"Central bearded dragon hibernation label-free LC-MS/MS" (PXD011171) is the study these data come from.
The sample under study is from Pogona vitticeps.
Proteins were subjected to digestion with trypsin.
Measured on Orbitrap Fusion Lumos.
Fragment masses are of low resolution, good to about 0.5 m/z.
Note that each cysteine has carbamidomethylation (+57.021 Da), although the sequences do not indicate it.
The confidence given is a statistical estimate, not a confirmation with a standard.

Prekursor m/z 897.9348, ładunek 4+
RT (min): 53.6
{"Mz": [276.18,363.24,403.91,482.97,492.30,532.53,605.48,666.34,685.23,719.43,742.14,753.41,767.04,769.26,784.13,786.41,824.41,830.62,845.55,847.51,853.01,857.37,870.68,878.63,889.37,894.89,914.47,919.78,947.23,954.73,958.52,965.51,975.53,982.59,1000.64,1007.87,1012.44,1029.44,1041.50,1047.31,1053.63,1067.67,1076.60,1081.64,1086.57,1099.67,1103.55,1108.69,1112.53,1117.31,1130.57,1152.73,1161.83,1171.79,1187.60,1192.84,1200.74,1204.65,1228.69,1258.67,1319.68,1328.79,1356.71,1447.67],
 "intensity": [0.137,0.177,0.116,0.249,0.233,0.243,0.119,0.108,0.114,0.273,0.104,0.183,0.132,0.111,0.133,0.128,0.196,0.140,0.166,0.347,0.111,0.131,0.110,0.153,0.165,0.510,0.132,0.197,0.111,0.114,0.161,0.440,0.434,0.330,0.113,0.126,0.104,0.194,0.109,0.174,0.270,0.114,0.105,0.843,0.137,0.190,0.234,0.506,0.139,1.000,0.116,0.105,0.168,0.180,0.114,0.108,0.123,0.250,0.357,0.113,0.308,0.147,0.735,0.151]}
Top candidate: RLLGPESAASVFQPQSEENTQDTQQQNLESTR (0.99)
Monoisotopic mass: 3587.7088 Da
Mass error: +0.4 ppm
Backbone bonds with an ion: 18 of 31
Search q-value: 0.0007
Source protein: Myotilin isoform X1 (MYOT, A0ABM5FLE2)
Measured neutral mass: 3587.710 Da
Residues the ladder does not order: R1-E6, A9-S10, P14-T20, T31-R32
Assignments: 276.18: y2 | 363.24: y3 | 492.30: y4 | 605.48: y5 | 666.34: b6 | 719.43: y6 | 753.41: b7 | 824.41: b8 | 847.51: y7 | 958.52: y8-NH3 | 965.51: b10-NH3 | 975.53: y8 | 982.59: b10 | 1053.63: a11 | 1081.64: b11 | 1086.57: y9-NH3 | 1103.55: y9 | 1117.31: y19²⁺ | 1187.60: y10-NH3 | 1200.74: a12 | 1204.65: y10 | 1228.69: b12 | 1319.68: y11 | 1328.79: a13 | 1356.71: b13 | 1447.67: y12